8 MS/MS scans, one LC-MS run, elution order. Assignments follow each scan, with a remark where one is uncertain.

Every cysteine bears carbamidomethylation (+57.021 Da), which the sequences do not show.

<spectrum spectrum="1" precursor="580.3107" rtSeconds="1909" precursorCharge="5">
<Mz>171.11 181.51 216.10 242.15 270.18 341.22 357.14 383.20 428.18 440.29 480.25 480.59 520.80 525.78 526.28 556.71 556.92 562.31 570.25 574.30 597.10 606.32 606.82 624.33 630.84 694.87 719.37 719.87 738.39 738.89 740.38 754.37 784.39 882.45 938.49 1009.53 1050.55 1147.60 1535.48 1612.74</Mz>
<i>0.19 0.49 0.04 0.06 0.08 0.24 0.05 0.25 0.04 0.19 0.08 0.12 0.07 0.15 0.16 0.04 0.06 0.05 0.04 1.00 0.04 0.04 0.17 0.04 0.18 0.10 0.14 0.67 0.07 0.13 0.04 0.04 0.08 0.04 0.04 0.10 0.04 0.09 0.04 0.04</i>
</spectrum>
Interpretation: VAVAVPSGDAAALAASASGALPPAAAGHGISGGR - 90%
Mods: none
Mass error: +0.6 ppm
Peak identities:
574.30 y13 2+
383.20 y13 3+
341.22 b4
440.29 b5
171.11 b2
630.84 y14 2+
526.28 y12 2+ isotope
525.78 y12 2+
694.87 y16 2+
1009.53 b12
1147.60 y13
270.18 b3
738.39 y17 2+
242.15 int. AVA
357.14 int. PSGD
938.49 b11
1050.55 y12
428.18 int. PSGDA
740.38 y8
882.45 y10
216.10 int. ASG

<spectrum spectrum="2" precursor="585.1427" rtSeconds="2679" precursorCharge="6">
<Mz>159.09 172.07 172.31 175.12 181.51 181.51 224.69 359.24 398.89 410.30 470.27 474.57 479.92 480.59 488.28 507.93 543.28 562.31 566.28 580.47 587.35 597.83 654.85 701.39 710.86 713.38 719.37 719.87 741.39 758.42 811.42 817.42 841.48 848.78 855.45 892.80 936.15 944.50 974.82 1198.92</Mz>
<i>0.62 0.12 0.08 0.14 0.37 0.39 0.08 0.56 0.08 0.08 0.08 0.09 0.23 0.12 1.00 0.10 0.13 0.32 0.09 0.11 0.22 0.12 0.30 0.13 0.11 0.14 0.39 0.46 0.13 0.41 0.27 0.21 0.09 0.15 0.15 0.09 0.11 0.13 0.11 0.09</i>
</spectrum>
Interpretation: AVKDEGLKPNAANEFGQTALHVASLWGNVEAIR - 90%
Mods: none
Mass error: +0.3 ppm
Peak identities:
488.28 y4
159.09 immonium W
359.24 y3
719.87 b14 2+ isotope
758.42 y7
719.37 b14 2+
562.31 b11 2+
654.85 b13 2+
479.92 b14 3+
587.35 y5
175.12 y1
713.38 b7
944.50 y8
701.39 y6
543.28 b5
741.39 y7-NH3
597.83 b12 2+
172.07 int. GN
710.86 b14-NH3 2+
841.48 b8
398.89 b12 3+
470.27 y4-H2O

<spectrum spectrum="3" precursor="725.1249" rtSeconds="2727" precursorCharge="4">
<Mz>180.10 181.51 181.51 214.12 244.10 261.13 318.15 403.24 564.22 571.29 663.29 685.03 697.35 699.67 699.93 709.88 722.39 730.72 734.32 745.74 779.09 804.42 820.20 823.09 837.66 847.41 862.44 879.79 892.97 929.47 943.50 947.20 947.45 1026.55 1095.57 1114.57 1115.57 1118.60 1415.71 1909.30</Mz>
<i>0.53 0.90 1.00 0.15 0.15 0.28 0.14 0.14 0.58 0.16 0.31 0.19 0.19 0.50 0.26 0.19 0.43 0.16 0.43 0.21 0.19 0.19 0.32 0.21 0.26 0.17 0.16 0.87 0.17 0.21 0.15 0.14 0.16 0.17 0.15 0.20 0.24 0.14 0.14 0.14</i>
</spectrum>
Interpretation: LM[Oxidation]GLGGYPHALDLKGPFPGLLAVGCGDR - 90%
Mods: oxidation on M2
Mass error: -0.8 ppm
Peak identities:
879.79 y26 3+
564.22 y5
734.32 y7
663.29 y6
261.13 b2
1115.57 y11 isotope
745.74 b22 3+
823.09 y24 3+
1114.57 y11
847.41 y8
730.72 y21 3+
1095.57 y21 2+
318.15 b3
1415.71 y14

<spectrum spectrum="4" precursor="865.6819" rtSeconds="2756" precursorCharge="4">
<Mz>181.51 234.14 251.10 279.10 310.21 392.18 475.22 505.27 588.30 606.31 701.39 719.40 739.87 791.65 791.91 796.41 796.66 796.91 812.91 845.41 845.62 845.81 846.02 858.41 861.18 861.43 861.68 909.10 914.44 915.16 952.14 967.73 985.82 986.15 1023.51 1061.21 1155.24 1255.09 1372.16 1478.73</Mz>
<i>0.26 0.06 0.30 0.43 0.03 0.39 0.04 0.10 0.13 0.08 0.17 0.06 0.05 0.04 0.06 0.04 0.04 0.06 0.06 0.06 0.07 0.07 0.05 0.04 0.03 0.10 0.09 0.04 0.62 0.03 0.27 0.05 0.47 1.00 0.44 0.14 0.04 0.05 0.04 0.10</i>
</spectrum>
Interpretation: DYILTLPAGDRPEAFGQHPNAEISYLIEDSK - 90%
Mods: none
Mass error: -0.3 ppm
Peak identities:
986.15 y27 3+ isotope
914.44 y25 3+
985.82 y27 3+
1023.51 y28 3+
279.10 b2
392.18 b3
251.10 a2
952.14 y26 3+
701.39 b6-H2O
1061.21 y29 3+
588.30 b5-H2O
1478.73 y13
505.27 b4
861.43 prec-NH3 4+
861.68 prec-NH3 4+ isotope
606.31 b5
234.14 y2
719.40 b6
739.87 y13 2+
858.41 y23 3+
861.18 prec-H2O 4+

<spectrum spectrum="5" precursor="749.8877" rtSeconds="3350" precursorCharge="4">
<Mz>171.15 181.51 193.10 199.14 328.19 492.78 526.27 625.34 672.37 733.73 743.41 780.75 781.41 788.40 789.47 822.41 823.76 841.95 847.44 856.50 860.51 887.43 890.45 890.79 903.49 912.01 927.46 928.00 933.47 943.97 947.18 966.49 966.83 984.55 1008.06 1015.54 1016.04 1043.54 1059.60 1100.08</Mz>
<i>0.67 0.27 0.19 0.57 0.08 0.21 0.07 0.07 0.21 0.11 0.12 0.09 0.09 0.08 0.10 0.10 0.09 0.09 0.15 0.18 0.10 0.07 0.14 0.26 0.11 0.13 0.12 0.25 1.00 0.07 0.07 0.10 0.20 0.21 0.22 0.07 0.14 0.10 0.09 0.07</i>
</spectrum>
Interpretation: VVEEAEAALAKLEGEAKDNGALYVTFMK - 90%
Mods: none
Mass error: +0.2 ppm
Peak identities:
933.47 y26 3+
171.15 a2
199.14 b2
890.79 y25 3+ isotope
966.83 y27 3+ isotope
847.44 y24 3+
890.45 y25 3+
822.41 y15 2+
966.49 y27 3+
780.75 y22 3+
823.76 y23 3+
788.40 y6
328.19 b3
625.34 y5
526.27 y4

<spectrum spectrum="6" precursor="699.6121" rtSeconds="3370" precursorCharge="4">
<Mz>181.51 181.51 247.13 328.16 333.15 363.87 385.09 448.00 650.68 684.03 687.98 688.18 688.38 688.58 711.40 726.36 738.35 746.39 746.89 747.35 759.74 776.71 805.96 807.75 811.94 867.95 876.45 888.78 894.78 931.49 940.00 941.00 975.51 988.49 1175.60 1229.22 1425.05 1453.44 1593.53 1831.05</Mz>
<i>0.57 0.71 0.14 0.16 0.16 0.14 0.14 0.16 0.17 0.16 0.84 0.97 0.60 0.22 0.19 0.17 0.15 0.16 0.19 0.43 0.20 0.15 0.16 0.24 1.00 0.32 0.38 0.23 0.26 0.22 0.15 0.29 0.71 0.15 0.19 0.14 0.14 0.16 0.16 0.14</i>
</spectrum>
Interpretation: LGGFADWVAQQPELHHLANHLTLDL - 90%
Mods: none
Mass error: +0.1 ppm
Peak identities:
811.94 y14 2+
975.51 y17 2+
747.35 b7
894.78 y24 3+
807.75 y21 3+
888.78 b24 3+
931.49 y16-NH3 2+
711.40 y6
1175.60 y20 2+
650.68 y17 3+
333.15 int. GGFA
328.16 int. AQQ
940.00 y16 2+
247.13 y2

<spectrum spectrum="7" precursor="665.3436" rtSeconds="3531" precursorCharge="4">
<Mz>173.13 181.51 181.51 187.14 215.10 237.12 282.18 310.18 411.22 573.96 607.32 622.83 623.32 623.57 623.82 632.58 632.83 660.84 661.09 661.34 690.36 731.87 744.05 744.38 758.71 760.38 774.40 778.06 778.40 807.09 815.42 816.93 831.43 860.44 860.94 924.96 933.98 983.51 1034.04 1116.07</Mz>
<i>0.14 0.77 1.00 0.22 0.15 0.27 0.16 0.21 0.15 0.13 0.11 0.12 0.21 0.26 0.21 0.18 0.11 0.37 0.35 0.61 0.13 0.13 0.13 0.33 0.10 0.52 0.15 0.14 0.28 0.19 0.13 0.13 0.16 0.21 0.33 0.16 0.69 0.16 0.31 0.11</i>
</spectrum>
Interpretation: [Acetyl]-ATLTYTVFSLGEAQLHQLHTSNGK - 90%
Mods: acetylation on the N-terminus
Mass error: +0.1 ppm
Peak identities:
933.98 y17 2+
661.34 prec-NH3 4+ isotope
760.38 y14 2+
660.84 prec-H2O 4+
661.09 prec-NH3 4+
860.94 y16 2+ isotope
744.38 y20 3+ isotope
1034.04 y19 2+
310.18 b3-H2O
623.82 y11-NH3 2+ isotope
860.44 y16 2+
623.32 y11-NH3 2+
924.96 y17-H2O 2+
983.51 y18 2+
411.22 b4-H2O
215.10 b2
774.40 b7-H2O
573.96 y16 3+
744.05 y20 3+
816.93 y15 2+
731.87 y13 2+
815.42 y22 3+
622.83 y11-H2O 2+

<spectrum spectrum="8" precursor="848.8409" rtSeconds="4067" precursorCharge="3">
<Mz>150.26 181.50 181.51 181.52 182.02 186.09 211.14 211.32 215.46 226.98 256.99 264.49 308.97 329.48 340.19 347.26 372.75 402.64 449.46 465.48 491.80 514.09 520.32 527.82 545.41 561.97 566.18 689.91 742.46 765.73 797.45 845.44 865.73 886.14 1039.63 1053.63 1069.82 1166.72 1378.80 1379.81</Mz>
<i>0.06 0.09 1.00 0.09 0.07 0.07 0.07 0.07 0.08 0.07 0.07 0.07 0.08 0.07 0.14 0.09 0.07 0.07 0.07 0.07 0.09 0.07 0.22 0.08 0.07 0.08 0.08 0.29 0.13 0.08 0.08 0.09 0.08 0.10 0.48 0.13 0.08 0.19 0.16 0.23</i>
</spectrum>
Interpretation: LTKDVGLALAALPLEPSLGAALLAAR - 60%
Peak identities:
1039.63 y11
689.91 y14 2+
1379.81 y14 isotope
520.32 y11 2+
1166.72 b12
1378.80 y14
340.19 int. PLE
742.46 y8
1053.63 b11
491.80 b10 2+

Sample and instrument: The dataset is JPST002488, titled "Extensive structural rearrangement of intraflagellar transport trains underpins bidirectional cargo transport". Sample origin: Chlamydomonas reinhardtii. Recorded for this sample: strain: CC-4422 (dhc1b-3, mt+); genotype: dhc1b-3 temperature-sensitive dynein-2 heavy chain mutant; material: cilia; treatment: 34 °C for 10 hours, in situ DSSO cross-linking; medium: Tris-acetate-phosphate (TAP); extract: DSSO cross-linked peptides, size exclusion chromatography fraction; fraction: SEC A4. Digestion protease: trypsin. The experiment used Orbitrap Eclipse as its mass spectrometer.